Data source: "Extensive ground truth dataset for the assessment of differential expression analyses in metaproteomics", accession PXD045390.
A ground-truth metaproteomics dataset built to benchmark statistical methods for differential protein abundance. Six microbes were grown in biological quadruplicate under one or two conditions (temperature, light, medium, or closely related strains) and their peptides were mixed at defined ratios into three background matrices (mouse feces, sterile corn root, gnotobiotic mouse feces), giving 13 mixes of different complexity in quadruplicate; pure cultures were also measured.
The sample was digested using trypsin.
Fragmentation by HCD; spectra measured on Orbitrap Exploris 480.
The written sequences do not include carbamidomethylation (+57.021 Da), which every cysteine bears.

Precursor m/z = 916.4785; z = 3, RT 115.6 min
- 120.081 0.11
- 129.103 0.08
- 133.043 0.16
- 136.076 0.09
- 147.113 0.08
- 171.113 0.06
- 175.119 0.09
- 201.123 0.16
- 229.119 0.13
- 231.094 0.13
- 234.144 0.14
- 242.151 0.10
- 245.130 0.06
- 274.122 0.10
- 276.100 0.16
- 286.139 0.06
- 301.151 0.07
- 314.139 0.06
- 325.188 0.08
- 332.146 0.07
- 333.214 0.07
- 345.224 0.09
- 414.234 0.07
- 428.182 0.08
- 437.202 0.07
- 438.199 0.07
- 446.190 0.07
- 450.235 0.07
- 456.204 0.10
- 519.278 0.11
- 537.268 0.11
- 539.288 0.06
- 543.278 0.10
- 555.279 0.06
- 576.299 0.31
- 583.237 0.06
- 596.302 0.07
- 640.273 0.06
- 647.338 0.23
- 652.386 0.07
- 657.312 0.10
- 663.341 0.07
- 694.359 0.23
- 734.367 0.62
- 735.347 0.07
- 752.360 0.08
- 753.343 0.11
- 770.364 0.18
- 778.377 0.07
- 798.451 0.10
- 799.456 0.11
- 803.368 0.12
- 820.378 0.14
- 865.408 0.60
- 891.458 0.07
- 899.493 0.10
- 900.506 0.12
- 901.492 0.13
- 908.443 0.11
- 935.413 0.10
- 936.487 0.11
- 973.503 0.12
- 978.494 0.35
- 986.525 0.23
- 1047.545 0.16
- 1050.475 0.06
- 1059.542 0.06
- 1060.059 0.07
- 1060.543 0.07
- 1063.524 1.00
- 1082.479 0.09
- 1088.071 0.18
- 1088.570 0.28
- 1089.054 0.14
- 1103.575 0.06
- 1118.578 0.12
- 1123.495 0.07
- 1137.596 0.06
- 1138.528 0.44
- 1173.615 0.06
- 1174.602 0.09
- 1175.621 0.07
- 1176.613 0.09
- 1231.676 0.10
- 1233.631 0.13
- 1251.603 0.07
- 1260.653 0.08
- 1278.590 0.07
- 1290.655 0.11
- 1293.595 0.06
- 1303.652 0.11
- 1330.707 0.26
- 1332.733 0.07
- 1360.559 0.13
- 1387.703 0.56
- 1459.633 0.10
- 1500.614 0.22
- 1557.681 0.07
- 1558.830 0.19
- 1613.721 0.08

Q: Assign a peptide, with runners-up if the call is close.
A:
  VEGSTVGFVANQPMVLAGVLDSDASRK (confidence 90%)

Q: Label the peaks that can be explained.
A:
147.113 → y1
576.299 → y5
663.341 → y6
778.377 → y7
891.458 → y8
1047.545 → y10
1118.578 → y11
1231.676 → y12
1330.707 → y13
1558.830 → y15
936.487 → y18^2
1059.542 → y20^2
1088.071 → y21^2
1137.596 → y22^2
229.119 → b2
286.139 → b3
129.103 → y1-H2O
973.503 → y9-NH3
456.204 → b5-H2O
555.279 → b6-H2O
201.123 → a2
120.081 → imm F
1088.570 → y21^2+i
Probable co-eluting peptide: TETNPGGLPMEVFDGIR (2+), giving y1 175.119, b3 332.146, y3 345.224, b4 446.190, y9 1063.524, y10 1176.613, y11 1233.631, y12 1290.655, y13 1387.703